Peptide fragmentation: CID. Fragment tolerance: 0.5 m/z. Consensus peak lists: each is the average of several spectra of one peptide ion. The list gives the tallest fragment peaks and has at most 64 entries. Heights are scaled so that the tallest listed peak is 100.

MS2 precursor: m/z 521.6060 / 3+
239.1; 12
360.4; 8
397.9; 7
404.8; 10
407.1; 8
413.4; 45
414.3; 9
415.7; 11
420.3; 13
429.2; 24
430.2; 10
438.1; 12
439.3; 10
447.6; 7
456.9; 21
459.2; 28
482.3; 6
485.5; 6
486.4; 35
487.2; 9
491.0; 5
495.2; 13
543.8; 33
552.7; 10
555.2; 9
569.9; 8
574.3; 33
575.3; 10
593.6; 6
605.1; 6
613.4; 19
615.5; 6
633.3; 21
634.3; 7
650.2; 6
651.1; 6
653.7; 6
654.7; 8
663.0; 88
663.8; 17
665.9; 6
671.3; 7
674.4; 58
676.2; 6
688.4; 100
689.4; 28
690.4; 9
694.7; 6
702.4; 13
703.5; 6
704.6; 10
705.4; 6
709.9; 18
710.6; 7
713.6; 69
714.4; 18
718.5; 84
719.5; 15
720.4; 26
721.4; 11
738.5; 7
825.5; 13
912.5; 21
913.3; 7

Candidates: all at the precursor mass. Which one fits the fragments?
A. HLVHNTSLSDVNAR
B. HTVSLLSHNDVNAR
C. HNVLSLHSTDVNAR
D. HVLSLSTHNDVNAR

Answer: B
Totals of matched b and y ions: 9 for A, 19 for B, 7 for C and 13 for D.

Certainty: 99%
Fragment ions: 360.4 y3 +NAR; 459.2 y4 +V; 574.3 y5 +D; 688.4 y6 +N; 825.5 y7 +H; 413.4 y7 2+; 912.5 y8 +S; 456.9 y8 2+; 569.9 y10 2+ +LL; 613.4 y11 2+ +S; 663.0 y12 2+ +V; 713.6 y13 2+ +T; 239.1 b2 +HT; 738.5 b7; 495.2 b9 2+ +HN; 552.7 b10 2+ +D; 671.3 y6-NH3; 704.6 y13-H2O 2+; 486.4 b9-H2O 2+; 543.8 b10-H2O 2+; 575.3 y5 isotope; 689.4 y6 isotope